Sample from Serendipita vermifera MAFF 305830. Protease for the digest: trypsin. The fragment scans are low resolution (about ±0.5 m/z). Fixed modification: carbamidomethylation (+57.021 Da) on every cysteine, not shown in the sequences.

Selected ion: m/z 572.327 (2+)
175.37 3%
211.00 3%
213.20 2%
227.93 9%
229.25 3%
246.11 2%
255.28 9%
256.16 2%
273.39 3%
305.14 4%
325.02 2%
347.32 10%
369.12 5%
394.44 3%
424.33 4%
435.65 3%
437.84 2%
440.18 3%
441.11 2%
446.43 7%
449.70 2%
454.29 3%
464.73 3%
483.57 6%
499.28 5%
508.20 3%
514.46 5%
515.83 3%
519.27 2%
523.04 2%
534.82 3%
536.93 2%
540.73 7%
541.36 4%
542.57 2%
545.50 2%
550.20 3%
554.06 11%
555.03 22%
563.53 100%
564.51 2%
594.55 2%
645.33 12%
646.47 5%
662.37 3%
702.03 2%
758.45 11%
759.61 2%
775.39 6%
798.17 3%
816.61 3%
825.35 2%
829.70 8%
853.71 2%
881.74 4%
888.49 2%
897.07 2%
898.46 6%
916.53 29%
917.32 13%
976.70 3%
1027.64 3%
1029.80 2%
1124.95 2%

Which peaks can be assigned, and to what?
y2 = 246.11 | y3 = 347.32 | y6 = 645.33 | y7 = 758.45 | y9 = 916.53 | b2 = 227.93 | b5 = 499.28 | y10-NH3 = 1027.64 | b2-NH3 = 211.00 | b4-NH3 = 369.12 | p-H2O++ = 563.53 | y6 isotope = 646.47 | y7 isotope = 759.61

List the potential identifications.
VQSALAQVTAR - almost certain, 99%

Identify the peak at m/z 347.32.
Ion: y3. m/z: 347.32. Corresponds to the last 3 residues (TAR), charge 1+.